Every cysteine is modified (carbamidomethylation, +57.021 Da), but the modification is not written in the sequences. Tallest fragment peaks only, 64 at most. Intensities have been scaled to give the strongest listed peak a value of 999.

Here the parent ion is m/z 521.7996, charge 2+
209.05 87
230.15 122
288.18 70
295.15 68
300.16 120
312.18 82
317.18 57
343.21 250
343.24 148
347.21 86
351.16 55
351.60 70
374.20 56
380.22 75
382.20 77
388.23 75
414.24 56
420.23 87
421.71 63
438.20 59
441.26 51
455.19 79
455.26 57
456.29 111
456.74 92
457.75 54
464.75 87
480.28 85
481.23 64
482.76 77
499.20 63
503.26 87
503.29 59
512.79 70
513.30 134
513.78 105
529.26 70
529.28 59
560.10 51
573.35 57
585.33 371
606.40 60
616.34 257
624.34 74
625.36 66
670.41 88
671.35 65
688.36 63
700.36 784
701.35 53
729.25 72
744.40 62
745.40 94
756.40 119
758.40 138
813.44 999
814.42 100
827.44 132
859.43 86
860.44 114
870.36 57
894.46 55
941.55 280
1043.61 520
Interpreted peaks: y3+ +APR at 343.21, y4+ +L at 456.29, y5+ +E at 585.33, y6+ +N[Deamidated] at 700.36, y7+ +L at 813.44, y8+ +K at 941.55, b2+ +TK at 230.15, b3+ +L at 343.24, precursor-H2O++ at 512.79
Ranking:
* TKLN[Deamidated]ELAPR	0.99
Formula: C45H79N13O15
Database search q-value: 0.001
Observed mass: 1041.585 Da
Order not shown by the fragments: A7-R9

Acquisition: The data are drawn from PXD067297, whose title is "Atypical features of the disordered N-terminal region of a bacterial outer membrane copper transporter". Derived from Caulobacter vibrioides NA1000. Proteins were digested with trypsin. What were the spectra measured on? timsTOF Pro.